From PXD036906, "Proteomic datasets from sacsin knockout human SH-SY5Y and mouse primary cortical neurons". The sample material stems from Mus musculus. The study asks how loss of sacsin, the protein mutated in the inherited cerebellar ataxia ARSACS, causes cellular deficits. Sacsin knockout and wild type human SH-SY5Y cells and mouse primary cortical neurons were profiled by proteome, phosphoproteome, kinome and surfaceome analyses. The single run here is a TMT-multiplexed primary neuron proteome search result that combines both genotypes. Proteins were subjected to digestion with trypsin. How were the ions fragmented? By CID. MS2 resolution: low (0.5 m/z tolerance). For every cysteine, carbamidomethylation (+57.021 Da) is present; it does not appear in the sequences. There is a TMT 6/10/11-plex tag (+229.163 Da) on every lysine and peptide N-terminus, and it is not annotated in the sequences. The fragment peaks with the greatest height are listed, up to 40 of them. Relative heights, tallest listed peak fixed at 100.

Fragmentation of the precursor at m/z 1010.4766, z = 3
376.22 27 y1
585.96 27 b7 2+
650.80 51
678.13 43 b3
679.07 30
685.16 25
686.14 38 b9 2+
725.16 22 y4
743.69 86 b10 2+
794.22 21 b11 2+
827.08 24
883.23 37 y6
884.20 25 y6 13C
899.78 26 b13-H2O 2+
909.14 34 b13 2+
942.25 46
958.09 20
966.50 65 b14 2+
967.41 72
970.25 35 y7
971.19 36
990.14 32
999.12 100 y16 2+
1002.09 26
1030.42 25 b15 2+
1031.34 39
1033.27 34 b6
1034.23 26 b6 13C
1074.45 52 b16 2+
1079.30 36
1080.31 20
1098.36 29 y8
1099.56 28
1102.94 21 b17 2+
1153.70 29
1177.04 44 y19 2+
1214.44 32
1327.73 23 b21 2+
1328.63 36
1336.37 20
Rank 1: WFDNQIHEADTTEDQSGTSFDK
How sure: secure, 99%
Chemical formula: C126[13C]8H195N31[15N]2O47
Calculated mass: 3028.4092 Da
Matched intensity: 58%
Source protein: Sodium/potassium-transporting ATPase subunit alpha-3 (Atp1a3, Q6PIC6)
Protein positions: 382-403
Specificity: one end was not made by the enzyme
Residues the ladder does not order: W1-D3, N4-I6, E8-A9, T12-E13, S19-D21